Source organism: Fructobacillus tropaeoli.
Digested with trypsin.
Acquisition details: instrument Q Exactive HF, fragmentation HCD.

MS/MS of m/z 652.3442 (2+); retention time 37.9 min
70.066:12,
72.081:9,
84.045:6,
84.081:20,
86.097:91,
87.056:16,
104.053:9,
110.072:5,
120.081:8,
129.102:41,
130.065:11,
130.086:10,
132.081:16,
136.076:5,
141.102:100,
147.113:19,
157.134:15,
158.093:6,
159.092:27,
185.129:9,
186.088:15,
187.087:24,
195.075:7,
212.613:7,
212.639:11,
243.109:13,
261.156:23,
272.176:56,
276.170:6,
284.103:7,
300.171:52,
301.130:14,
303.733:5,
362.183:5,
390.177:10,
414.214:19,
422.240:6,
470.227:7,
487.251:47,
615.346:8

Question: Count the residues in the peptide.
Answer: Peptide length = 11 residues.

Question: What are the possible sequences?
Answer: LWNAGFKPENK - firm

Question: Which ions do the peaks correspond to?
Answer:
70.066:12 imm. P,
72.081:9 ?,
84.045:6 imm. E-H2O,
84.081:20 imm. K-NH3,
86.097:91 imm. L/I,
87.056:16 imm. N,
104.053:9 ?,
110.072:5 ?,
120.081:8 imm. F,
129.102:41 y1-H2O+,
130.065:11 ?,
130.086:10 y1-NH3+,
132.081:16 ?,
136.076:5 ?,
141.102:100 ?,
147.113:19 y1+,
157.134:15 ?,
158.093:6 internal NA-CO,
159.092:27 imm. W,
185.129:9 ?,
186.088:15 internal NA,
187.087:24 ?,
195.075:7 ?,
212.613:7 ?,
212.639:11 ?,
243.109:13 internal NAG,
261.156:23 y2+,
272.176:56 a2+,
276.170:6 internal FK,
284.103:7 ?,
300.171:52 b2+,
301.130:14 internal WN,
303.733:5 ?,
362.183:5 ?,
390.177:10 internal NAGF,
414.214:19 b3+,
422.240:6 ?,
470.227:7 y4-NH3+,
487.251:47 y4+,
615.346:8 y5+

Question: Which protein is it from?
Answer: Phenylalanine--tRNA ligase beta subunit (pheT, A0A3F3H4E8), residues 255 to 265.

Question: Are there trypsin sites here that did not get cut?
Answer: No site was missed.

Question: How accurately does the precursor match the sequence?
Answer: The expected m/z is 652.3433, making the error +1.4 ppm.